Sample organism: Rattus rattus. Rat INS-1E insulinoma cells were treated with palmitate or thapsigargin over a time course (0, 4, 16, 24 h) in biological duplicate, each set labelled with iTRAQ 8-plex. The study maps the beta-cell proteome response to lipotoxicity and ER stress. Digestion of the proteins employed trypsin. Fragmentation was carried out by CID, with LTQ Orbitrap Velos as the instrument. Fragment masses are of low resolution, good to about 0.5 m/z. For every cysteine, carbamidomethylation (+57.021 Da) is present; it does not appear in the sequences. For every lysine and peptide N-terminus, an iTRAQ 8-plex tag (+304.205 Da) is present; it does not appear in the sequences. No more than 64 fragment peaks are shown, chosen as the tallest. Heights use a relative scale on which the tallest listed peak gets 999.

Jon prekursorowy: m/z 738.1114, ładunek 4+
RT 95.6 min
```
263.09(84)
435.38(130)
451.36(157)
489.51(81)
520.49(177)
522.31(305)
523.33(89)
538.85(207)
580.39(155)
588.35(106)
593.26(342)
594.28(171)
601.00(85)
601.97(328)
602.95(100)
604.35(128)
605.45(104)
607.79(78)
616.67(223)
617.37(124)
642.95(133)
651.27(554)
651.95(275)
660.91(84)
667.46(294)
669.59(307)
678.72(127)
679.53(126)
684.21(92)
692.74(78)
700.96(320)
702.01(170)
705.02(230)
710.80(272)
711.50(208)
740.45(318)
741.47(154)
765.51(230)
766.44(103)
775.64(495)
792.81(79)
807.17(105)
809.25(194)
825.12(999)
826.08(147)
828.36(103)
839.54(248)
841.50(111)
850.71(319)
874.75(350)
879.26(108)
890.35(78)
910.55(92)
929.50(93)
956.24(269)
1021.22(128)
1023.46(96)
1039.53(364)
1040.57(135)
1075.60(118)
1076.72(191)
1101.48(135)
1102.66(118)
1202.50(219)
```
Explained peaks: y1 +K at 451.36 | y2 +E at 580.39 | y4 +TM[Oxidation] at 828.36 | y5 +T at 929.50 | y6 +F at 1076.72 | y6 2+ at 538.85 | y7 2+ +V at 588.35 | y9 2+ +TG at 667.46 | y10 2+ +S at 710.80 | y11 2+ +E at 775.64 | b10 2+ at 700.96 | b11 2+ +E at 765.51 | b12 2+ +S at 809.25 | y8-H2O 2+ at 607.79 | y13-NH3 2+ at 890.35 | b13-H2O 2+ at 850.71
Candidates:
* WGDAGAEYVM[Oxidation]ESTGVFTTM[Oxidation]EK [0.75]
* W[Oxidation]GDAGAEYVMESTGVFTTM[Oxidation]EK [0.15]
The site of the modification is ambiguous.
Protein: Glyceraldehyde-3-phosphate dehydrogenase (Gapdh, E9PTV9)
Location: 61-81